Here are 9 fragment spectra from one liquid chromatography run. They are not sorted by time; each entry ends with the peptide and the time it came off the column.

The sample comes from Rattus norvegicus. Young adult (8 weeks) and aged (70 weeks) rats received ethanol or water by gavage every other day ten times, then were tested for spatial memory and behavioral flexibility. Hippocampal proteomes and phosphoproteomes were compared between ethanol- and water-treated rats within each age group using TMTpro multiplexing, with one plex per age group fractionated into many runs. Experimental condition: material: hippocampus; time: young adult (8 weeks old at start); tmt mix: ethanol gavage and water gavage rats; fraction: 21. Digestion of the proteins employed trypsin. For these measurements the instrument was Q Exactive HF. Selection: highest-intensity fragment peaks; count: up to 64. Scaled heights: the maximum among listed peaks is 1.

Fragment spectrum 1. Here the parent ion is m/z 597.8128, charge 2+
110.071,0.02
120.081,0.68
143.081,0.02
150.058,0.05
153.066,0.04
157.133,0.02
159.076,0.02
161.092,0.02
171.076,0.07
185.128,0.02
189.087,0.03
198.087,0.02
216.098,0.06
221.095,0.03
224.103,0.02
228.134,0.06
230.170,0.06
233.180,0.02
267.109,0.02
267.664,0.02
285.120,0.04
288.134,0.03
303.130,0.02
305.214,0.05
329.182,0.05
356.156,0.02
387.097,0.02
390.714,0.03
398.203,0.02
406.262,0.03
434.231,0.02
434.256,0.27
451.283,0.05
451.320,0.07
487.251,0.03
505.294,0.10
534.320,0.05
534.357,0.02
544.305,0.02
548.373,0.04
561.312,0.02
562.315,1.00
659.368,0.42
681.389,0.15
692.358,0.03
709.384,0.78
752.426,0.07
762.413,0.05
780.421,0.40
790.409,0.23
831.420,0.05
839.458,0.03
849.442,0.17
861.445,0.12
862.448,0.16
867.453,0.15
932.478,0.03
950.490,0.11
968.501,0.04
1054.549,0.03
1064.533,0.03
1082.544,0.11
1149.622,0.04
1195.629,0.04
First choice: (tmtpro)-EAPGMALAM
ID confidence: 0.90
Alternative assignments: (tmtpro)-EAGPMALAM [0.10]
These differ by one swap of neighbours.
Ions assigned (best match):
150.058  y1
221.095  y2
305.214  tag ion
406.262  a1
434.256  b1
505.294  b2
659.368  b4
762.413  a5
790.409  b5
861.445  b6
Eluted at 80.9 min

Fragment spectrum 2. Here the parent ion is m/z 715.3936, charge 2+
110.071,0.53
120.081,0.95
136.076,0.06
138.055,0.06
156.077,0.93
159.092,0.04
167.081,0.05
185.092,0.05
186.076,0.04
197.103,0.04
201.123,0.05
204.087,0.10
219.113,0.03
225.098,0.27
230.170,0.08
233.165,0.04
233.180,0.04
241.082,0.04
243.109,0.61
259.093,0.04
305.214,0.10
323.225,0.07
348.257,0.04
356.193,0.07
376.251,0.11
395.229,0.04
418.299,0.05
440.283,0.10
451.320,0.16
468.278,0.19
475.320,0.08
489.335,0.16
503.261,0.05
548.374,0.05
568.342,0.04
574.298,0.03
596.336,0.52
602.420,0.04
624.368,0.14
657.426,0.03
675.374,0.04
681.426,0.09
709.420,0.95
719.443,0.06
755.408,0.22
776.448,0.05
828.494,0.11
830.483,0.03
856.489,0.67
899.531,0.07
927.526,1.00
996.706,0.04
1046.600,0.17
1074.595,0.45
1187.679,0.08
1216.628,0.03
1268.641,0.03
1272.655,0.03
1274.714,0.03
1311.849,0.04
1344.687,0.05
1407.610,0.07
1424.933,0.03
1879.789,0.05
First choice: (tmtpro)-YQLFAFISH
ID confidence: 0.99
Alternative assignments: none in contention
Ions assigned:
110.071  imm H
120.081  imm F
136.076  imm Y
156.077  y1
201.123  internal-IS
219.113  internal-FA
225.098  y2-18
243.109  y2
305.214  tag ion
356.193  y3
440.283  a1
468.278  b1
503.261  y4
568.342  a2
574.298  y5
596.336  b2
681.426  a3
709.420  b3
828.494  a4
856.489  b4
899.531  a5
927.526  b5
1046.600  a6
1074.595  b6
1187.679  b7
1274.714  b8
Eluted at 92.5 min

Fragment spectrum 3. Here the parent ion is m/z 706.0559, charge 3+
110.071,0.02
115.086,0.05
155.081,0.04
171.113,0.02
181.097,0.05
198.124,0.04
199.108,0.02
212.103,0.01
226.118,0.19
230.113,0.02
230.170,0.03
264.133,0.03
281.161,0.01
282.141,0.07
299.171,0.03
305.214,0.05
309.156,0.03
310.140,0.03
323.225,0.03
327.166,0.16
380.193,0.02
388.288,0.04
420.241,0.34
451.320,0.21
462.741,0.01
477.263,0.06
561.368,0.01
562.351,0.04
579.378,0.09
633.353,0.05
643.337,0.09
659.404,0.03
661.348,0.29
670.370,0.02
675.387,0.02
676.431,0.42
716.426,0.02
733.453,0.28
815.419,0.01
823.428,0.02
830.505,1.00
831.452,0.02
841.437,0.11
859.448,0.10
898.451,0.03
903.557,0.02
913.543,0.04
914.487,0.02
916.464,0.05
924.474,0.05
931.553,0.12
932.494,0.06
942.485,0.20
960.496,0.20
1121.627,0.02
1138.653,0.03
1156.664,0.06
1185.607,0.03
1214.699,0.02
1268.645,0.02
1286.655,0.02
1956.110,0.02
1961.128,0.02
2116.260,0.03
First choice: (tmtpro)-N(deam)GPSPTTPQTPGPQK(tmtpro)
ID confidence: 0.99
Alternative assignments: none in contention
Ions assigned:
155.081  internal-GP
171.113  internal-PT-28
181.097  internal-PT-18
198.124  internal-PQ-28
199.108  internal-PT
212.103  internal-QT-18
226.118  internal-PQ
230.113  internal-QT
305.214  tag ion
309.156  internal-TPQ-18
327.166  internal-TPQ
380.193  internal-PGPQ
420.241  b1
451.320  y1
477.263  b2
561.368  y2-18
562.351  y2-17
579.378  y2
633.353  a4
643.337  b4-18
659.404  y3-17
661.348  b4
676.431  y3
716.426  y4-17
733.453  y4
830.505  y5
831.452  a6
841.437  b6-18
859.448  b6
913.543  y6-18
931.553  y6
932.494  a7
942.485  b7-18
960.496  b7
1138.653  y8-18
1156.664  y8
1185.607  b9
1268.645  b10-18
1286.655  b10
Eluted at 42.9 min

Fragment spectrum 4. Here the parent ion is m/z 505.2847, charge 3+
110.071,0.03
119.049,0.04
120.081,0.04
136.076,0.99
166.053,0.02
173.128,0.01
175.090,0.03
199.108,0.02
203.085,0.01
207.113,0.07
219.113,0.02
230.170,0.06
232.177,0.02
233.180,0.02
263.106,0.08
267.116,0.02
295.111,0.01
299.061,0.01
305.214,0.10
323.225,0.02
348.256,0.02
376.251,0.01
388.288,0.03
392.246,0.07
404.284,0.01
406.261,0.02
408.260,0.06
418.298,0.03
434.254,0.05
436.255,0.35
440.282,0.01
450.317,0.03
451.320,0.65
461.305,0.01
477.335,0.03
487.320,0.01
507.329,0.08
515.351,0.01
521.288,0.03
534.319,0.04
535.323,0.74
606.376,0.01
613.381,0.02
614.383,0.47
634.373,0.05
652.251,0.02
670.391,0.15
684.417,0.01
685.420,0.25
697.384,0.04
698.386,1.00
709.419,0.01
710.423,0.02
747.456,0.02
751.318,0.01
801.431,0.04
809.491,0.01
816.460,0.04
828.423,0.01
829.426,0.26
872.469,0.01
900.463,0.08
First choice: (tmtpro)-MVYMAYK(tmtpro)
ID confidence: 0.99
Alternative assignments: none in contention
Ions assigned:
136.076  imm Y
175.090  internal-MA-28
203.085  internal-MA
267.116  internal-YM-28
295.111  internal-YM
305.214  tag ion
408.260  a1
436.255  b1
451.320  y1
507.329  a2
535.323  b2
614.383  y2
670.391  a3
685.420  y3
698.386  b3
801.431  a4
816.460  y4
829.426  b4
872.469  a5
900.463  b5
Eluted at 66.4 min

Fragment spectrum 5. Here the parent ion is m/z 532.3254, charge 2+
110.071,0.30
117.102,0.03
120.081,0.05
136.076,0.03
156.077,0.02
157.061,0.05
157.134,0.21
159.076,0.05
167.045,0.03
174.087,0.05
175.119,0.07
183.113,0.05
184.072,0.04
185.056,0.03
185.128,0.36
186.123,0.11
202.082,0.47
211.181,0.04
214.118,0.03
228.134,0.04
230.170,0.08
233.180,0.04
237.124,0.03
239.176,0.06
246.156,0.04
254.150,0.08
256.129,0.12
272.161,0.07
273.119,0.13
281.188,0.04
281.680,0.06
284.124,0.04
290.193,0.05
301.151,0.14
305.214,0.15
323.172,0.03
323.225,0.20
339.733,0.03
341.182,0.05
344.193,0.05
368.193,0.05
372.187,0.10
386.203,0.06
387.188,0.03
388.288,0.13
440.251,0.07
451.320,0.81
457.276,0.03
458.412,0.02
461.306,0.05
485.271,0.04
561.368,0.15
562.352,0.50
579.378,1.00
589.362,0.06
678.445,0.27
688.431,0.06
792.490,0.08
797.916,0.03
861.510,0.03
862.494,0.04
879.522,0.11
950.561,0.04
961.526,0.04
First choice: IASNVQK(tmtpro)
ID confidence: 0.99
Alternative assignments: none in contention
Ions assigned:
157.134  a2
159.076  internal-AS
174.087  internal-SN-28
184.072  internal-SN-18
185.128  b2
186.123  internal-NV-28
202.082  internal-SN
214.118  internal-NV
228.134  internal-VQ
254.150  b3-18
272.161  b3
273.119  internal-ASN
301.151  internal-SNV
305.214  tag ion
368.193  b4-18
372.187  internal-ASNV
386.203  b4
451.320  y1
457.276  a5
485.271  b5
561.368  y2-18
562.352  y2-17
579.378  y2
678.445  y3
792.490  y4
861.510  y5-18
862.494  y5-17
879.522  y5
950.561  y6
Eluted at 25.9 min

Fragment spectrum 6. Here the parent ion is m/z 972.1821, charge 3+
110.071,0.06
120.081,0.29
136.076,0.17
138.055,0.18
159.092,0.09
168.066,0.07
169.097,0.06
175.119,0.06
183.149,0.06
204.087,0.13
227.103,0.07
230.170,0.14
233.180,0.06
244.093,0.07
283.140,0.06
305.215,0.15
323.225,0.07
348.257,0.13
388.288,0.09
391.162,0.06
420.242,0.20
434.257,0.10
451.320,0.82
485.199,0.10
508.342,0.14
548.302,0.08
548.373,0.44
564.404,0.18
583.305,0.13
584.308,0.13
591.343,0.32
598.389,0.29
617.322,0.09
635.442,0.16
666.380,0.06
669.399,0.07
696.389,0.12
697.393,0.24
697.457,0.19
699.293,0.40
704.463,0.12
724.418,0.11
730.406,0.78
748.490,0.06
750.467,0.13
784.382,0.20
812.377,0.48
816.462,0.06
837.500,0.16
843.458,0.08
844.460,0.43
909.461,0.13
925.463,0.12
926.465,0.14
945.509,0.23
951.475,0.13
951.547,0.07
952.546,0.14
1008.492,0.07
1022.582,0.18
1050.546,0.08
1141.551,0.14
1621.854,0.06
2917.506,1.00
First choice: (tmtpro)-ENC(triox)LILAVSPANSDLANSDALK(tmtpro)
ID confidence: 0.90
Alternative assignments: none in contention
Ions assigned:
283.140  internal-PAN
305.215  tag ion
434.257  b1
451.320  y1
485.199  internal-PANSD
548.302  b2
564.404  y2
635.442  y3
699.293  b3
750.467  y4
784.382  a4
812.377  b4
837.500  y5
925.463  b5
951.547  y6
1022.582  y7
Eluted at 100.1 min

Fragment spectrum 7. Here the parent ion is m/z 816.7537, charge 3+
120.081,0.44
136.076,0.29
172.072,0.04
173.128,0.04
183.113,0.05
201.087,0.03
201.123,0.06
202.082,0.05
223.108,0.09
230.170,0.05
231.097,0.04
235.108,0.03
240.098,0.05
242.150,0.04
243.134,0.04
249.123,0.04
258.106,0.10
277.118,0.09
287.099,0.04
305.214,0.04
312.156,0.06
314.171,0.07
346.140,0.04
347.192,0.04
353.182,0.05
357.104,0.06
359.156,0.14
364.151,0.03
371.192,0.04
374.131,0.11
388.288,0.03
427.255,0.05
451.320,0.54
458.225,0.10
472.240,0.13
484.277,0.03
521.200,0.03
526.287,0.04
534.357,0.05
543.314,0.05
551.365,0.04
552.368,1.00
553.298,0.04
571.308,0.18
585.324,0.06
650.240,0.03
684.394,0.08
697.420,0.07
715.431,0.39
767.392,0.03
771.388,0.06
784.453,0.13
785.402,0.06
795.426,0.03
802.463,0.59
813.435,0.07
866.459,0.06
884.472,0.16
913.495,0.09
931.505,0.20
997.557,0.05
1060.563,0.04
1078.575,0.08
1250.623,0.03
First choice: VTEQLIEAISNGDFESYTK(tmtpro)
ID confidence: 0.99
Alternative assignments: none in contention
Ions assigned:
120.081  imm F
136.076  imm Y
172.072  internal-NG
173.128  a2
183.113  b2-18
201.087  internal-EA
201.123  b2
202.082  internal-SN
231.097  internal-TE
240.098  internal-EQ-18
242.150  internal-QL
243.134  internal-IE
249.123  internal-FE-28
258.106  internal-EQ
277.118  internal-FE
287.099  internal-NGD
305.214  tag ion
312.156  b3-18
314.171  internal-IEA
346.140  internal-FES-18
353.182  internal-EQL-18
359.156  internal-TEQ
364.151  internal-FES
371.192  internal-EQL
374.131  internal-SNGD
427.255  internal-LIEA
451.320  y1
458.225  b4
472.240  internal-TEQL
484.277  internal-EQLI
534.357  y2-18
543.314  a5
552.368  y2
553.298  b5-18
571.308  b5
684.394  b6
697.420  y3-18
715.431  y3
784.453  y4-18
795.426  b7-18
802.463  y4
813.435  b7
866.459  b8-18
884.472  b8
913.495  y5-18
931.505  y5
997.557  b9
1060.563  y6-18
1078.575  y6
1250.623  y8
Eluted at 87.2 min

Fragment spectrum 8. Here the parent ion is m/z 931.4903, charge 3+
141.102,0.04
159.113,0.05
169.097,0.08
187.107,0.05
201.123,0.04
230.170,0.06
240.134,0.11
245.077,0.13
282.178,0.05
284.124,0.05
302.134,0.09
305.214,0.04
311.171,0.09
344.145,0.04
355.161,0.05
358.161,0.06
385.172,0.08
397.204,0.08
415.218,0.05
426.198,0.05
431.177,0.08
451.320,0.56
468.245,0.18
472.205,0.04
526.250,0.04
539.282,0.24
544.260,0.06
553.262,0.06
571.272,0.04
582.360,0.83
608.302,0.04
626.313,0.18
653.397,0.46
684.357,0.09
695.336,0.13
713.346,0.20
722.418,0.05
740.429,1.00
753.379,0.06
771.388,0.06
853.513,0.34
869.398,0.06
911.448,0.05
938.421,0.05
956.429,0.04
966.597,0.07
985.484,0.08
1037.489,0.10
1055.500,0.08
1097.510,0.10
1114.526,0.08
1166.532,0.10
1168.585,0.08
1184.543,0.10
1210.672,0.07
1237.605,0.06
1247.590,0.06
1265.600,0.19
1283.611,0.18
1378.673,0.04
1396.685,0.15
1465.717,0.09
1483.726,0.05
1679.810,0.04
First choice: LDPAAASSPTGESVISVDELISAMK(tmtpro)
ID confidence: 0.99
Alternative assignments: none in contention
Ions assigned:
141.102  internal-PA-28
159.113  internal-SV-28
169.097  internal-PA
187.107  internal-SV
201.123  a2
240.134  internal-PAA
245.077  internal-DE
284.124  internal-DPA
302.134  internal-SVD
305.214  tag ion
311.171  internal-PAAA
344.145  internal-VDE
355.161  internal-DPAA
358.161  internal-DEL
385.172  internal-PTGE
397.204  b4
415.218  internal-ISVD
431.177  internal-SVDE
451.320  y1
468.245  b5
472.205  internal-PTGES
539.282  b6
571.272  internal-PTGESV
582.360  y2
608.302  b7-18
626.313  b7
653.397  y3
695.336  b8-18
713.346  b8
722.418  y4-18
740.429  y4
853.513  y5
911.448  b10
966.597  y6
1097.510  b12
1166.532  b13-18
1184.543  b13
1210.672  y8
1265.600  b14-18
1283.611  b14
1378.673  b15-18
1396.685  b15
1465.717  b16-18
1483.726  b16
1679.810  b18-18
Eluted at 100.7 min

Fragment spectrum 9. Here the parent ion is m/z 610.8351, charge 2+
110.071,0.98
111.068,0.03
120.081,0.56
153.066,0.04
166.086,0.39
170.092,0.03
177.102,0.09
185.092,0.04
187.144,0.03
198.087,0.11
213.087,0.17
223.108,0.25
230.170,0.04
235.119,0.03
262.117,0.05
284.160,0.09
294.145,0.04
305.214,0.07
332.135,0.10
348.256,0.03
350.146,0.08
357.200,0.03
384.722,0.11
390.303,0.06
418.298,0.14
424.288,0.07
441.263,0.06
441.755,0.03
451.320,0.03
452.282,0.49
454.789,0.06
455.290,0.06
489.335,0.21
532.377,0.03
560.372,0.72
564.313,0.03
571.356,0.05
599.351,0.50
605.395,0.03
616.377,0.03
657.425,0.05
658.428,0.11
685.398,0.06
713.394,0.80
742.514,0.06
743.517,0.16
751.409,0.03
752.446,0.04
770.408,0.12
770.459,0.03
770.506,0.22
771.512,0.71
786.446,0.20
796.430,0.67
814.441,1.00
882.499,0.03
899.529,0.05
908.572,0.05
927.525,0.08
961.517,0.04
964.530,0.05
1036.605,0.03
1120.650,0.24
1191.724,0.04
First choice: (tmtpro)-FFNTLAGF
ID confidence: 0.99
Alternative assignments: none in contention
Ions assigned:
120.081  imm F
166.086  y1
223.108  y2
262.117  internal-FN
294.145  y3
305.214  tag ion
424.288  a1
452.282  b1
571.356  a2
599.351  b2
685.398  a3
713.394  b3
786.446  a4
796.430  b4-18
814.441  b4
899.529  a5
927.525  b5
Eluted at 104.3 min